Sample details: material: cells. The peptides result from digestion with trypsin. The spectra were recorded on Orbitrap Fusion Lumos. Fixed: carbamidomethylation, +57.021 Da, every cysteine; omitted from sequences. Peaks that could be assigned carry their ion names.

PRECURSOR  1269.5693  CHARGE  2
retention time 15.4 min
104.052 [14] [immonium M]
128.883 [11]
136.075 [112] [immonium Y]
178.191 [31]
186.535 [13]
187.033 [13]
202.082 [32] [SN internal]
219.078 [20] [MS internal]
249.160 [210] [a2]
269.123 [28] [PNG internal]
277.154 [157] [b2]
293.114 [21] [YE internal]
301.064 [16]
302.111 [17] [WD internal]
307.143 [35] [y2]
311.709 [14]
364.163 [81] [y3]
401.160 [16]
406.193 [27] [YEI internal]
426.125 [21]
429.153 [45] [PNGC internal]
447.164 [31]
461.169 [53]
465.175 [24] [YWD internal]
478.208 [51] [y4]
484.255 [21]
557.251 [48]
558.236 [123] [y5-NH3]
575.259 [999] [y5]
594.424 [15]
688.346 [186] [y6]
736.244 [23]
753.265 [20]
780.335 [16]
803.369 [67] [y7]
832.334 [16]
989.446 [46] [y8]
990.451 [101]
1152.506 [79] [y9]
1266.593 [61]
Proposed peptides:
1. YIMSNSGDYEILYWDIPNGCK, probability 0.90
PTMs: only the fixed ones | Molecular formula: C114H164N26O36S2 | Mass error: -0.1 ppm | Explained intensity: 81% | Bond coverage: 9 of 20 | Measured neutral mass: 2537.124 Da | Order taken from the database: Y1-I2, M3-L12, C20-K21